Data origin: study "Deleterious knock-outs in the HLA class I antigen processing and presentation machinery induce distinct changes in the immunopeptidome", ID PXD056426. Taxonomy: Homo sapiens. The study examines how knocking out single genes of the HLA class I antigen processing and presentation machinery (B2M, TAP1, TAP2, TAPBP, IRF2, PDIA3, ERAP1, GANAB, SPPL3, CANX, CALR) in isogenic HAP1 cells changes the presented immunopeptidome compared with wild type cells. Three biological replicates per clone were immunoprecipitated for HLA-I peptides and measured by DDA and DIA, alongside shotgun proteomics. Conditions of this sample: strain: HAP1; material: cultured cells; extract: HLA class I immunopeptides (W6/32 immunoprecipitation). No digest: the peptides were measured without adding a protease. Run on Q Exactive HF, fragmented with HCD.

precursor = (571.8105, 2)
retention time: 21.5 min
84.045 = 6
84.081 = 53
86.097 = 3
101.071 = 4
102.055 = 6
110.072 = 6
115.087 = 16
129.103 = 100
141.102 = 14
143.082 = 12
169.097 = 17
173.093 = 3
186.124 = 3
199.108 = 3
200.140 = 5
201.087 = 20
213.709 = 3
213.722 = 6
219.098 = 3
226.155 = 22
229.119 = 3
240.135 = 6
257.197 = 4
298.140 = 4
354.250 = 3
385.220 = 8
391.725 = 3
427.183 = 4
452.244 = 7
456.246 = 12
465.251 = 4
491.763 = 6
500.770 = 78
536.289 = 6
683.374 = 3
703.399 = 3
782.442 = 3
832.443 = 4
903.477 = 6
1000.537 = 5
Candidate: AAPAEEKKVEA (confident)
Precursor error: +7.5 ppm
Intensity explained: 52%
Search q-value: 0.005
Observed mass: 1141.606 Da
Residues whose order the peaks leave open: E6-V9, E10-A11
Fragment assignments: 219.098 (y2), 703.399 (y6), 832.443 (y7), 903.477 (y8), 452.244 (y8 2+), 1000.537 (y9), 500.770 (y9 2+), 536.289 (y10 2+), 143.082 (b2), 240.135 (b3), 201.087 (y2-H2O), 491.763 (y9-H2O 2+), 115.087 (a2), 298.140 (int. PAE), 427.183 (int. PAEE), 683.374 (int. PAEEKK), 84.045 (imm E-H2O), 84.081 (imm K-NH3), 102.055 (imm E)